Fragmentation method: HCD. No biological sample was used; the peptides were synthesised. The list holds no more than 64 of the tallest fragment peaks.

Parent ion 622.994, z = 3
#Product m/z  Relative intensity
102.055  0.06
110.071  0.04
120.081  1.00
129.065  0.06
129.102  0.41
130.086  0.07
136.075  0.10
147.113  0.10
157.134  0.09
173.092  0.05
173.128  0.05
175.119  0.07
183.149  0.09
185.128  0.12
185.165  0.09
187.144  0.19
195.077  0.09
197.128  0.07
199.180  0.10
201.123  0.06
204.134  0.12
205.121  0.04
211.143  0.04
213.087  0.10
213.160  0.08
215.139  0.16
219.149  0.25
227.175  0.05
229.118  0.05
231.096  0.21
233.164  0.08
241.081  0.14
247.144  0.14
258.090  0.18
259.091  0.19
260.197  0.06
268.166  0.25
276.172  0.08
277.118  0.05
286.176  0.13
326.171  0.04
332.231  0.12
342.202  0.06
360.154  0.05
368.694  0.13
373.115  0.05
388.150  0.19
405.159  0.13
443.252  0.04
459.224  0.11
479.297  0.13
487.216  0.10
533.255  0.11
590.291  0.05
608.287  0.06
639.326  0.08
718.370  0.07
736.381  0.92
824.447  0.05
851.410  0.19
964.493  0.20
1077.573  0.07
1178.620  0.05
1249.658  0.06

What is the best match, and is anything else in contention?
EEFVLATLLDPC[+57.0215]FKGK, probability 99%

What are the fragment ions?
a1 at 102.055 | F immonium at 120.081 | y1-H2O at 129.102 | y1-NH3 at 130.086 | y1 at 147.113 | int. LA-CO at 157.134 | int. AT at 173.092 | int. LA at 185.128 | int. VL-CO at 185.165 | int. TL-CO at 187.144 | int. TL-H2O at 197.128 | int. LL-CO at 199.180 | int. LD-CO at 201.123 | y2 at 204.134 | int. DP at 213.087 | int. VL at 213.160 | int. TL at 215.139 | int. FV-CO at 219.149 | int. LL at 227.175 | int. LD at 229.118 | a2 at 231.096 | b2-H2O at 241.081 | int. FV at 247.144 | int. PC[+57.0215] at 258.090 | b2 at 259.091 | int. LAT-H2O at 268.166 | int. FK at 276.172 | int. EF at 277.118 | int. LAT at 286.176 | int. LDP at 326.171 | y3 at 332.231 | int. LLD at 342.202 | y6++ at 368.694 | int. DPC[+57.0215] at 373.115 | b3-H2O at 388.150 | int. PC[+57.0215]F at 405.159 | int. TLLD at 443.252 | y4 at 479.297 | b4-H2O at 487.216 | int. PC[+57.0215]FK at 533.255 | y5 at 639.326 | y6 at 736.381 | y7 at 851.410 | y8 at 964.493 | y9 at 1077.573 | y10 at 1178.620 | y11 at 1249.658

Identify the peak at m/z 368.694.
You are looking at y6++ at m/z 368.694, which corresponds to the last 6 residues (PCFKGK), charge 2+.

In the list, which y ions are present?
y1, y2, y3, y4, y5, y6, y7, y8, y9, y10 and y11.

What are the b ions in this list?
b2.